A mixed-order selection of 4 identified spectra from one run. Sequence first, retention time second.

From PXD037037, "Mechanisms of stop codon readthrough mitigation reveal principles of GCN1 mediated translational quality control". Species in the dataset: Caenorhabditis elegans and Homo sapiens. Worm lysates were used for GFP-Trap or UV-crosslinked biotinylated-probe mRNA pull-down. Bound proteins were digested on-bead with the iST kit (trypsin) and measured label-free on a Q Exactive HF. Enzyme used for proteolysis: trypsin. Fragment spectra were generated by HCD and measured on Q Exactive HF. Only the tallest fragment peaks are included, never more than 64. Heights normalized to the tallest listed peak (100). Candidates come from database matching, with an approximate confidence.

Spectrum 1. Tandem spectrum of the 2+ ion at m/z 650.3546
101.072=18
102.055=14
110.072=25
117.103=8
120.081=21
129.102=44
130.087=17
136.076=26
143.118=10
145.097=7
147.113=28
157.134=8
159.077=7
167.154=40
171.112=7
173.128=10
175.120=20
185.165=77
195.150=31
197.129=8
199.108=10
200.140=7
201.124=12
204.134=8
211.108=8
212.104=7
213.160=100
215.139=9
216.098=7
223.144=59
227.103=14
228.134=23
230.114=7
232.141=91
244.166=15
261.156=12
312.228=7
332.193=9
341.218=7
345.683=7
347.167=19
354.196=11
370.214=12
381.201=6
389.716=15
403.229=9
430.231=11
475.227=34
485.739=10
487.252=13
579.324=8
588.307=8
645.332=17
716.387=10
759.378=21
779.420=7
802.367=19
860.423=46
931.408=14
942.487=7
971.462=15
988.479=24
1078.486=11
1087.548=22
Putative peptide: VLVQTNGIGAN(+0.98)GR
Chance of being right: 99%
Fragment annotation:
101.072=18 "immonium Q"
102.055=14 "?"
110.072=25 "?"
117.103=8 "?"
120.081=21 "?"
129.102=44 "?"
130.087=17 "?"
136.076=26 "?"
143.118=10 "GI-CO internal"
145.097=7 "?"
147.113=28 "?"
157.134=8 "?"
159.077=7 "?"
167.154=40 "?"
171.112=7 "GI internal"
173.128=10 "?"
175.120=20 "y1"
185.165=77 "a2"
195.150=31 "b2-H2O"
197.129=8 "?"
199.108=10 "?"
200.140=7 "VQ-CO internal"
201.124=12 "?"
204.134=8 "?"
211.108=8 "?"
212.104=7 "QT-H2O internal"
213.160=100 "b2"
215.139=9 "?"
216.098=7 "TN internal"
223.144=59 "?"
227.103=14 "?"
228.134=23 "VQ internal"
230.114=7 "QT internal"
232.141=91 "y2"
244.166=15 "?"
261.156=12 "?"
312.228=7 "b3"
332.193=9 "?"
341.218=7 "LVQ internal"
345.683=7 "?"
347.167=19 "y3"
354.196=11 "?"
370.214=12 "?"
381.201=6 "?"
389.716=15 "?"
403.229=9 "?"
430.231=11 "?"
475.227=34 "y5"
485.739=10 "y10-H2O++"
487.252=13 "?"
579.324=8 "?"
588.307=8 "y6"
645.332=17 "y7"
716.387=10 "?"
759.378=21 "y8"
779.420=7 "?"
802.367=19 "?"
860.423=46 "y9"
931.408=14 "?"
942.487=7 "?"
971.462=15 "y10-NH3"
988.479=24 "y10"
1078.486=11 "?"
1087.548=22 "y11"
Retention time: 67.7 min

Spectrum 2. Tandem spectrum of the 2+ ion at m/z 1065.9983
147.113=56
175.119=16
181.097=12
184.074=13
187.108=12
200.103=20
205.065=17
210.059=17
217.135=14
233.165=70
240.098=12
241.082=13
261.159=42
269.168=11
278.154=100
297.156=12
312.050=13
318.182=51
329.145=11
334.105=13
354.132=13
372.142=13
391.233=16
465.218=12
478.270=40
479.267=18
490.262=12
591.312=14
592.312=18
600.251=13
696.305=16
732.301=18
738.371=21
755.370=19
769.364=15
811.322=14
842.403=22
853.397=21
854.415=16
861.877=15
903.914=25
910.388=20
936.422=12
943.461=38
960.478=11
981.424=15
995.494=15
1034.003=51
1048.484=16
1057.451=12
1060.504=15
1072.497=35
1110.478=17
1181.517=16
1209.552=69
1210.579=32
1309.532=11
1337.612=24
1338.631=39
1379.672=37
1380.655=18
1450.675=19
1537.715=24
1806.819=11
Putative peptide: FLGM(+15.99)ESAGIHETSYNSIMK
Chance of being right: 99%
Fragment annotation:
147.113=56 "y1"
175.119=16 "?"
181.097=12 "?"
184.074=13 "?"
187.108=12 "?"
200.103=20 "?"
205.065=17 "GM(+15.99) internal"
210.059=17 "?"
217.135=14 "?"
233.165=70 "a2"
240.098=12 "?"
241.082=13 "?"
261.159=42 "b2"
269.168=11 "?"
278.154=100 "y2"
297.156=12 "?"
312.050=13 "?"
318.182=51 "b3"
329.145=11 "?"
334.105=13 "GM(+15.99)E internal"
354.132=13 "?"
372.142=13 "?"
391.233=16 "y3"
465.218=12 "b4"
478.270=40 "y4"
479.267=18 "?"
490.262=12 "?"
591.312=14 "?"
592.312=18 "y5"
600.251=13 "?"
696.305=16 "?"
732.301=18 "?"
738.371=21 "?"
755.370=19 "y6"
769.364=15 "y14++"
811.322=14 "?"
842.403=22 "y7"
853.397=21 "?"
854.415=16 "?"
861.877=15 "b16-H2O++"
903.914=25 "?"
910.388=20 "?"
936.422=12 "?"
943.461=38 "y8"
960.478=11 "?"
981.424=15 "?"
995.494=15 "b10-CH4SO"
1034.003=51 "?"
1048.484=16 "?"
1057.451=12 "?"
1060.504=15 "?"
1072.497=35 "y9"
1110.478=17 "?"
1181.517=16 "?"
1209.552=69 "y10"
1210.579=32 "?"
1309.532=11 "?"
1337.612=24 "?"
1338.631=39 "?"
1379.672=37 "y12"
1380.655=18 "?"
1450.675=19 "y13"
1537.715=24 "y14"
1806.819=11 "?"
Retention time: 100.4 min

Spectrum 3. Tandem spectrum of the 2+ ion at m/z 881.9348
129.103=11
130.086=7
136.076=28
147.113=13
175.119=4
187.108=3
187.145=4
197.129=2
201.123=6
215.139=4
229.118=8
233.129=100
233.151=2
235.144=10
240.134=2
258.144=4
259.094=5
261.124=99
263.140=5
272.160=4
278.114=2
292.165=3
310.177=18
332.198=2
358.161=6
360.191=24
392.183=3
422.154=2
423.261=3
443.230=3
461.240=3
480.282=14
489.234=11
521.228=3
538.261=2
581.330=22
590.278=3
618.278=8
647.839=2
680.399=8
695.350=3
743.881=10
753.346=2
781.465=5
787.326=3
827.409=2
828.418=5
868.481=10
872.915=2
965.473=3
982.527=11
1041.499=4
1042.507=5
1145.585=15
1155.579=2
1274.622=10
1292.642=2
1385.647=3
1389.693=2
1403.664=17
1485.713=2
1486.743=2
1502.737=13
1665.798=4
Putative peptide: PYVEEYNSTVTGLYK
Chance of being right: 99%
Fragment annotation:
129.103=11 "y1-H2O"
130.086=7 "y1-NH3"
136.076=28 "immonium Y"
147.113=13 "y1"
175.119=4 "?"
187.108=3 "?"
187.145=4 "?"
197.129=2 "?"
201.123=6 "TV internal"
215.139=4 "?"
229.118=8 "VE internal"
233.129=100 "a2"
233.151=2 "?"
235.144=10 "YV-CO internal"
240.134=2 "VTG-H2O internal"
258.144=4 "VTG internal"
259.094=5 "EE internal"
261.124=99 "b2"
263.140=5 "YV internal"
272.160=4 "TGL internal"
278.114=2 "YN internal"
292.165=3 "y2-H2O"
310.177=18 "y2"
332.198=2 "a3"
358.161=6 "VEE internal"
360.191=24 "b3"
392.183=3 "YVE internal"
422.154=2 "EEY internal"
423.261=3 "y3"
443.230=3 "?"
461.240=3 "a4"
480.282=14 "y4"
489.234=11 "b4"
521.228=3 "YVEE internal"
538.261=2 "?"
581.330=22 "y5"
590.278=3 "a5"
618.278=8 "b5"
647.839=2 "?"
680.399=8 "y6"
695.350=3 "?"
743.881=10 "?"
753.346=2 "?"
781.465=5 "?"
787.326=3 "?"
827.409=2 "?"
828.418=5 "?"
868.481=10 "y8"
872.915=2 "?"
965.473=3 "?"
982.527=11 "y9"
1041.499=4 "?"
1042.507=5 "?"
1145.585=15 "y10"
1155.579=2 "?"
1274.622=10 "y11"
1292.642=2 "?"
1385.647=3 "?"
1389.693=2 "?"
1403.664=17 "y12"
1485.713=2 "y13-NH3"
1486.743=2 "?"
1502.737=13 "y13"
1665.798=4 "y14"
Retention time: 104.1 min

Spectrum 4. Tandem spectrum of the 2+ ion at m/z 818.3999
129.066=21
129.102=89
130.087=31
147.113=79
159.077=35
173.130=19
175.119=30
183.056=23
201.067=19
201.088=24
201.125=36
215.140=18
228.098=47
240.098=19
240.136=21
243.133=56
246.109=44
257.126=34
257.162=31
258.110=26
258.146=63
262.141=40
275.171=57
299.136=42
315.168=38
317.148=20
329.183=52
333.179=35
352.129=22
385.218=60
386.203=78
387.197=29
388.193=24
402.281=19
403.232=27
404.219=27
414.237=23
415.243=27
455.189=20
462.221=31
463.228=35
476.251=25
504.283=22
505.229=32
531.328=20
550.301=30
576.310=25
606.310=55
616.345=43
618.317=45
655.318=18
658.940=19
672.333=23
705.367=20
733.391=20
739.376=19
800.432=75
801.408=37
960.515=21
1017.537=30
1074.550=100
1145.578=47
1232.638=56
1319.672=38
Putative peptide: SASASSAGGGGLSDEVRK
Chance of being right: 99%
Fragment annotation:
129.066=21 "?"
129.102=89 "y1-H2O"
130.087=31 "y1-NH3"
147.113=79 "y1"
159.077=35 "b2"
173.130=19 "?"
175.119=30 "?"
183.056=23 "?"
201.067=19 "?"
201.088=24 "?"
201.125=36 "?"
215.140=18 "?"
228.098=47 "b3-H2O"
240.098=19 "?"
240.136=21 "GLS-H2O internal"
243.133=56 "?"
246.109=44 "b3"
257.126=34 "?"
257.162=31 "?"
258.110=26 "?"
258.146=63 "GLS internal"
262.141=40 "?"
275.171=57 "?"
299.136=42 "b4-H2O"
315.168=38 "GGLS internal"
317.148=20 "b4"
329.183=52 "?"
333.179=35 "?"
352.129=22 "?"
385.218=60 "EVR internal"
386.203=78 "?"
387.197=29 "?"
388.193=24 "?"
402.281=19 "y3"
403.232=27 "?"
404.219=27 "?"
414.237=23 "?"
415.243=27 "?"
455.189=20 "?"
462.221=31 "?"
463.228=35 "?"
476.251=25 "?"
504.283=22 "?"
505.229=32 "?"
531.328=20 "y4"
550.301=30 "?"
576.310=25 "?"
606.310=55 "?"
616.345=43 "?"
618.317=45 "?"
655.318=18 "?"
658.940=19 "?"
672.333=23 "?"
705.367=20 "?"
733.391=20 "y6"
739.376=19 "y16++"
800.432=75 "?"
801.408=37 "?"
960.515=21 "y9"
1017.537=30 "y10"
1074.550=100 "y11"
1145.578=47 "y12"
1232.638=56 "y13"
1319.672=38 "y14"
Retention time: 33.0 min